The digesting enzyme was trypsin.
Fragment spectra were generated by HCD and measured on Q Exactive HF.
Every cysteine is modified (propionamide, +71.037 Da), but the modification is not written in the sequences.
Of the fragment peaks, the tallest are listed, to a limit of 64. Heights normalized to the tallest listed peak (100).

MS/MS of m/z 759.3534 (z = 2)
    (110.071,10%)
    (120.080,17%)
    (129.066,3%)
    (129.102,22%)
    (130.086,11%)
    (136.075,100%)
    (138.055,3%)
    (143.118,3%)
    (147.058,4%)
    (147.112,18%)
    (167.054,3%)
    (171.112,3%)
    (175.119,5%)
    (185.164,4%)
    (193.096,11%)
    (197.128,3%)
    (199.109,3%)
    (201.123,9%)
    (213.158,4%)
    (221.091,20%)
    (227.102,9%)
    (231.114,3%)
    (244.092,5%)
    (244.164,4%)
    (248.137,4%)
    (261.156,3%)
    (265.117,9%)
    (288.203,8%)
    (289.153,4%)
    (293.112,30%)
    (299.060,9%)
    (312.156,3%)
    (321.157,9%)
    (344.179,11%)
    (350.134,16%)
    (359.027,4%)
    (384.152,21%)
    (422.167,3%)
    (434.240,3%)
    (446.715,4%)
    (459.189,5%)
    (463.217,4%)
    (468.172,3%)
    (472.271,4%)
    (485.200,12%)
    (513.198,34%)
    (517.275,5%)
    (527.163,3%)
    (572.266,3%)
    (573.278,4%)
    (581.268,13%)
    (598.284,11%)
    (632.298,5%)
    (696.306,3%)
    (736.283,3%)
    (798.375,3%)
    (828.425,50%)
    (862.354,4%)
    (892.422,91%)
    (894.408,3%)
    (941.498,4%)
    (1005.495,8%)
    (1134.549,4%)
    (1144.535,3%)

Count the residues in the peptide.
12 residues.

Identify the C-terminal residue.
Lysine [K].

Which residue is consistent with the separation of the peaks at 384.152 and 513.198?
The spacing of 129.046 matches glutamate (E), whose residue mass is 129.043.

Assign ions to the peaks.
147.112 is y1 +K, 321.157 is y2 +C, 434.240 is y3 +L, 581.268 is y4 +M(ox), 696.306 is y5 +D, 892.422 is y7 +PV, 446.715 is y7^2, 1005.495 is y8 +I, 1134.549 is y9 +E, 221.091 is b2 +YG, 384.152 is b3 +Y, 513.198 is b4 +E, 129.102 is y1-H2O, 130.086 is y1-NH3, 517.275 is y4-CH4SO, 828.425 is y7-CH4SO, 193.096 is a2, 485.200 is a4, 197.128 is internal PV, 265.117 is internal YE-CO, 293.112 is internal YE, 312.156 is internal PVD, 350.134 is internal GYE, 459.189 is internal PVDM(ox), 463.217 is internal GYEI, 136.075 is imm(Y)

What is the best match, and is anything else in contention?
YGYEIPVDM(ox)LCK
Chance of being right: 0.99

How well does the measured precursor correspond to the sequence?
The calculated m/z comes out at 759.3544, for an error of -1.3 ppm.

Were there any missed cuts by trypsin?
Missed cleavages: none.

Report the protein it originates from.
Proteasome subunit alpha type-6 (PSMA6, P60900), residues 105 to 116.